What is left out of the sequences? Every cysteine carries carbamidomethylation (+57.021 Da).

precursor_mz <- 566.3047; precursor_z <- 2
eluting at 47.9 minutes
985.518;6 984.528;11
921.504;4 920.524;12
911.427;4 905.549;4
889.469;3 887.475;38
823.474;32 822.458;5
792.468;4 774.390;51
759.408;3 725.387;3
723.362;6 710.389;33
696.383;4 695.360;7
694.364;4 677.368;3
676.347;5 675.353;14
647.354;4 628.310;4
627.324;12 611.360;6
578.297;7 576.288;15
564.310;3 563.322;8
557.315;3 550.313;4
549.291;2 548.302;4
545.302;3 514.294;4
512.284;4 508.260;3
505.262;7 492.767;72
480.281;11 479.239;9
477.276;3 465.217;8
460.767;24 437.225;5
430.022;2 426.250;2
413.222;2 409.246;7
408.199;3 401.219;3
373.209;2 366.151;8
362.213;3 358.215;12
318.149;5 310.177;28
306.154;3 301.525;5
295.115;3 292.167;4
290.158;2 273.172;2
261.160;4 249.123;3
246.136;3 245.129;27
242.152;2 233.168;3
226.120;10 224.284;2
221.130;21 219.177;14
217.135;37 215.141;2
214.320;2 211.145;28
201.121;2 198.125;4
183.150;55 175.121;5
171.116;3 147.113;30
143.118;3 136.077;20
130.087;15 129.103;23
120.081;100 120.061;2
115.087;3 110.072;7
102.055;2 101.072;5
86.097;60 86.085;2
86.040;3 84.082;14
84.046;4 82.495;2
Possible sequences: {"FPLFM[Oxidation]AVYK": "99%"}
Modifications: oxidation on M5
Elemental formula: C57H82N10O12S
Calculated monoisotopic mass: 1130.5834 Da
Share of listed intensity explained: 77%
Bond coverage: 8 of 8
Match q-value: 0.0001
Source protein: Glycerol-3-phosphate dehydrogenase [NAD(+)], cytoplasmic (GPD1, P21695)
Residues: 319-327
Species: Homo sapiens
Residues whose order the peaks leave open: none
Peaks accounted for:
- y1, 147.11
- y2, 310.18
- y3, 409.25
- y4, 480.28
- y5, 627.32
- y6, 774.39
- y7, 887.48
- y8, 984.53
- y8++, 492.77
- b2, 245.13
- b3, 358.22
- b6, 723.36
- y1-H2O, 129.10
- y1-NH3, 130.09
- y2-H2O, 292.17
- y5-CH4SO, 563.32
- y6-CH4SO, 710.39
- y7-CH4SO, 823.47
- y8-CH4SO, 920.52
- y8-CH4SO++, 460.77
- a2, 217.14
- a6, 695.36
- internal PL-CO, 183.15
- internal PL, 211.15
- internal LF-CO, 233.17
- internal LF, 261.16
- internal FM[Oxidation], 295.12
- internal M[Oxidation]AV, 318.15
- internal FM[Oxidation]A, 366.15
- internal LFM[Oxidation], 408.20
- internal FM[Oxidation]AV, 465.22
- internal LFM[Oxidation]A, 479.24
- internal PLFM[Oxidation]A, 576.29
- internal PLFM[Oxidation]AV, 675.35
- K-NH3 immonium, 84.08
- L/I immonium, 86.10
- F immonium, 120.08
- Y immonium, 136.08

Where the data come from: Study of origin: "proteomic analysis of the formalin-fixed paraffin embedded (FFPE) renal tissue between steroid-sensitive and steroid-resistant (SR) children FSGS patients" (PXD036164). Sample origin: Homo sapiens. enzyme=trypsin. Setup: Q Exactive HF, HCD.